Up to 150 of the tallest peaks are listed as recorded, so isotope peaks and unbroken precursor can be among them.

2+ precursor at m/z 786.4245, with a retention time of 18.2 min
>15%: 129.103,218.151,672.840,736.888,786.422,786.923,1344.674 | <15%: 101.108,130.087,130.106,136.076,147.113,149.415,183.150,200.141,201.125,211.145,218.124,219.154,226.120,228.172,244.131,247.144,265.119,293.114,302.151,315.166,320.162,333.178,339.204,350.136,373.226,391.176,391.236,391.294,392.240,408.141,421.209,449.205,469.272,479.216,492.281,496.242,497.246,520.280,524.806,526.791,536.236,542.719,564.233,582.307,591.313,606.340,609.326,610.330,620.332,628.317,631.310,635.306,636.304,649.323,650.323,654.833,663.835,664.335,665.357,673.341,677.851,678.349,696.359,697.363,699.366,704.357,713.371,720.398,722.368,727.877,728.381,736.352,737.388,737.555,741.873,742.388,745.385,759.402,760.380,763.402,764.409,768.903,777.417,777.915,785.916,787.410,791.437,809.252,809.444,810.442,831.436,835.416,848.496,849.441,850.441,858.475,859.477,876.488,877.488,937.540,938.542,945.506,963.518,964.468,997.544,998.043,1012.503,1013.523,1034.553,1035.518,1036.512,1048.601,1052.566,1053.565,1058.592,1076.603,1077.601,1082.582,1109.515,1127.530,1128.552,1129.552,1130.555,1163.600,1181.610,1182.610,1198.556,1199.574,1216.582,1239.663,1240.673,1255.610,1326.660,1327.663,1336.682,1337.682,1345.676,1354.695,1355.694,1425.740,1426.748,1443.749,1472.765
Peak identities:
147.113	y1 +K
218.151	y2 +A
333.178	y3 +D
496.242	y4 +Y
609.326	y5 +L
696.359	y6 +S
809.444	y7 +I
937.540	y8 +K
469.272	y8^2+
1052.566	y9 +D
526.791	y9^2+
1181.610	y10 +E
591.313	y10^2+
1344.674	y11 +Y
672.840	y11^2+
1472.765	y12 +K
736.888	y12^2+
228.172	b2 +VK
391.236	b3 +Y
520.280	b4 +E
635.306	b5 +D
763.402	b6 +K
876.488	b7 +I
963.518	b8 +S
1076.603	b9 +L
1239.663	b10 +Y
620.332	b10^2+
1354.695	b11 +D
677.851	b11^2+
1425.740	b12 +A
713.371	b12^2+
129.103	y1-H2O
130.087	y1-NH3
200.141	y2-H2O
201.125	y2-NH3
315.166	y3-H2O
479.216	y4-NH3
791.437	y7-H2O
1034.553	y9-H2O
1163.600	y10-H2O
582.307	y10-H2O^2+
1326.660	y11-H2O
663.835	y11-H2O^2+
727.877	y12-H2O^2+
728.381	y12-NH3^2+
211.145	b2-NH3
373.226	b3-H2O
745.385	b6-H2O
858.475	b7-H2O
945.506	b8-H2O
1058.592	b9-H2O
1336.682	b11-H2O
704.357	b12-H2O^2+
492.281	a4
848.496	a7
777.417	precursor-H2O^2+
786.422	precursor^2+
244.131	internal DK
265.119	internal YE-CO
293.114	internal YE
350.136	internal YDA
408.141	internal YED
421.209	internal KYE
536.236	internal KYED
101.108	imm K
136.076	imm Y
130.106	y1-H2O isotope
219.154	y2 isotope
392.240	b3 isotope
497.246	y4 isotope
610.330	y5 isotope
636.304	b5 isotope
664.335	y11-H2O^2+ isotope
673.341	y11^2+ isotope
678.349	b11^2+ isotope
697.363	y6 isotope
737.388	y12^2+ isotope
764.409	b6 isotope
777.915	precursor-H2O^2+ isotope
786.923	precursor^2+ isotope
810.442	y7 isotope
859.477	b7-H2O isotope
877.488	b7 isotope
938.542	y8 isotope
1053.565	y9 isotope
1077.601	b9 isotope
1182.610	y10 isotope
1240.673	b10 isotope
1327.663	y11-H2O isotope
1337.682	b11-H2O isotope
1345.676	y11 isotope
1355.694	b11 isotope
1426.748	b12 isotope
First choice: VKYEDKISLYDAK, 0.99
Modified residues: none | Calculated mass: 1570.8243 Da | Precursor error: +6.5 ppm | Matched intensity: 90% | Backbone bonds with an ion: 12 of 12 | Source protein: Methyl-coenzyme M reductase subunit beta (mcrB, Q6LWZ9) | Protein positions: 2-14 | Organism: Methanococcus maripaludis

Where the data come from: The study's record names Nitratidesulfovibrio vulgaris str. Hildenborough and Methanococcus maripaludis S2. The sample: material: whole cells; medium: CCMA medium, anaerobic, 37 °C; time: stationary phase. The digesting enzyme was trypsin. Spectra were recorded on Orbitrap Exploris 480 using HCD fragmentation.